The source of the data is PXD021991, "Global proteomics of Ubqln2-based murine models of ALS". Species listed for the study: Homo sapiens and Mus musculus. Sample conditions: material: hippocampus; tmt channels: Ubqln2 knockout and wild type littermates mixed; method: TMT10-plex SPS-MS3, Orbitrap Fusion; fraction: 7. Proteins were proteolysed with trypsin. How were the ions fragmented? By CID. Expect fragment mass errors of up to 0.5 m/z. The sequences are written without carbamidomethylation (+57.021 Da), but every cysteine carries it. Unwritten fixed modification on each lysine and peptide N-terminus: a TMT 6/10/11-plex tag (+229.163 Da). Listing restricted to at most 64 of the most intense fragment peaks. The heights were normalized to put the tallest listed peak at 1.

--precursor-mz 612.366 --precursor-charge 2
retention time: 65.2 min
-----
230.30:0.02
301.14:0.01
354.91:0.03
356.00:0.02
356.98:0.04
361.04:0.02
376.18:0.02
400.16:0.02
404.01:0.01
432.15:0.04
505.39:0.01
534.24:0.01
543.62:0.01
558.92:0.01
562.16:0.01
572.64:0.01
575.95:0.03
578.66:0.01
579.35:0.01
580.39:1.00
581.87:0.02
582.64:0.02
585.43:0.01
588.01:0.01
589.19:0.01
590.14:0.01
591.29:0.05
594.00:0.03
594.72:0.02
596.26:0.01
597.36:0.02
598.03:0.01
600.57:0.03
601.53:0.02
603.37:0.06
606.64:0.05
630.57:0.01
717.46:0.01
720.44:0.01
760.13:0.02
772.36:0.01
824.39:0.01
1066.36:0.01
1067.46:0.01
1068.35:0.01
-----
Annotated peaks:
m/z 603.37: p-H2O^2
Ranked matches: {"AVAM[Oxidation]VMK": "very likely, 90%"}
Modifications: oxidation on M4
Molecular formula: C48[13C]8H100N10[15N]2O13S2
Calculated mass: 1222.7183 Da
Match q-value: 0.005
Measured neutral mass: 1222.717 Da
Residues the ladder does not order: A1-K7